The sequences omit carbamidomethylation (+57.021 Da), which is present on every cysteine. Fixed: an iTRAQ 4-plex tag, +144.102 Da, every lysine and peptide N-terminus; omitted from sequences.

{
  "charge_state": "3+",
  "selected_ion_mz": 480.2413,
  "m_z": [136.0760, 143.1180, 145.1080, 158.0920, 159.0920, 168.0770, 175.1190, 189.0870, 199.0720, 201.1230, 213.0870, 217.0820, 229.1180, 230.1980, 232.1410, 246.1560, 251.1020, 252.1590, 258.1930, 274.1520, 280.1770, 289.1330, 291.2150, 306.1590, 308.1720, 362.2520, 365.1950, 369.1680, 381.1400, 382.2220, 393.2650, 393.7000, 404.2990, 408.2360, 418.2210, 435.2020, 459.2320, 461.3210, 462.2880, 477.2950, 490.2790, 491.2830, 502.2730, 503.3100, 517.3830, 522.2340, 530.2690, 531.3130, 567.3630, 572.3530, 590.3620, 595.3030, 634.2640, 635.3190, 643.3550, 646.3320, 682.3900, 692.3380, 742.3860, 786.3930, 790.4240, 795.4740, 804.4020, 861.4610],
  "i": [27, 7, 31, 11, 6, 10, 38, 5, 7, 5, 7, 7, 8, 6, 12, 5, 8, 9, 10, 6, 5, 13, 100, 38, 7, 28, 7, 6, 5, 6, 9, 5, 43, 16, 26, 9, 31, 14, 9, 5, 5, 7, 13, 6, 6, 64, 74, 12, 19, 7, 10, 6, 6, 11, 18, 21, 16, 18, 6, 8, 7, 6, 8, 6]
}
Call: SWIDTGLSEMR
ID confidence: high
Molecular formula: C59[13C]3H99N16[15N]O20S
Precursor error: -1.6 ppm
Bonds covered: 9 of 10
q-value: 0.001
Protein: Alpha-crystallin B chain (Cryab, P23927)
Location: 59-69
Explained peaks: tag ion at 145.1080, y1-NH3 at 158.0920, imm(W) at 159.0920, y1 at 175.1190, b1 at 232.1410, y2-NH3 at 289.1330, y2 at 306.1590, b2 at 418.2210, y3 at 435.2020, a3 at 503.3100, y4 at 522.2340, y5 at 635.3190, b4 at 646.3320, y6 at 692.3380, b6-H2O at 786.3930, b6 at 804.4020

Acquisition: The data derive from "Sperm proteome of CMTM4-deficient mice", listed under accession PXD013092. Source organism: Mus musculus. Sample conditions: material: sperm; itraq mix: Cmtm4 knockout and wild type. enzyme=trypsin. MS instrument: Q Exactive.